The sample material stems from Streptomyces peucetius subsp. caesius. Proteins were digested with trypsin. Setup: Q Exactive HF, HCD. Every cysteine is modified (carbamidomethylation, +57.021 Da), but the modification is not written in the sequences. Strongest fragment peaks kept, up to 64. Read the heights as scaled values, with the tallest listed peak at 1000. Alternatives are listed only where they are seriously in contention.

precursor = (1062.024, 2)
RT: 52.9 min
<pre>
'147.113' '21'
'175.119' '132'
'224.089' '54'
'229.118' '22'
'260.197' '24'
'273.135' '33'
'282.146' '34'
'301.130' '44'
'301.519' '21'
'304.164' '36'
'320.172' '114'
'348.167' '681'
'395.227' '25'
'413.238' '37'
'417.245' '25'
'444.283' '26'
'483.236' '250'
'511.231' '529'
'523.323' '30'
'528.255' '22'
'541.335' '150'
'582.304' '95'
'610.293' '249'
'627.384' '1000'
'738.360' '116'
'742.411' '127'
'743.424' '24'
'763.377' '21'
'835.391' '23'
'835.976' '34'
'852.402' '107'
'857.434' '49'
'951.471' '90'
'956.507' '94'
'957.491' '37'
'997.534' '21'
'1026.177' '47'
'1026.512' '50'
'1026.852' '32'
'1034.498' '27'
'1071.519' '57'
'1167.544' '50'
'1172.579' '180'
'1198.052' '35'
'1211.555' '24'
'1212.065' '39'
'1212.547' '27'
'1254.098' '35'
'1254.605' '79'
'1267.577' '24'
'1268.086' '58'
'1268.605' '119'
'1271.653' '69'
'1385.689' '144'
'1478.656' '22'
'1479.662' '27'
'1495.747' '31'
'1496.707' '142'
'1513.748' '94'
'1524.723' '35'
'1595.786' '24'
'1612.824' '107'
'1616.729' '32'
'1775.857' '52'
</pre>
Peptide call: (-17.03)-QVHYVQNVTDVDDPLLER - 99%
Modified residues: cyclisation to pyroglutamate on the N-terminus
Calculated mass: 2122.0331 Da
Intensity explained: 80%
Cleavages seen: 14 of 17
Residues whose order the peaks leave open: Q1-H3, P14-L15
Explained peaks:
mz,ion
175.119,y1
273.135,HY-CO internal
301.130,HY internal
304.164,y2
320.172,a3
348.167,b3
417.245,y3
483.236,a4
511.231,b4
528.255,HYVQ internal
582.304,a5
610.293,b5
627.384,y5
738.360,b6
742.411,y6
852.402,b7
857.434,y7
951.471,b8
956.507,y8
1034.498,b9-H2O
1071.519,y9
1167.544,b10
1172.579,y10
1254.605,y11-NH3
1271.653,y11
1385.689,y12
1478.656,b13-H2O
1479.662,b13-H2O M+1
1495.747,y13-H2O
1496.707,y13-NH3
1513.748,y13
1595.786,y14-NH3
1612.824,y14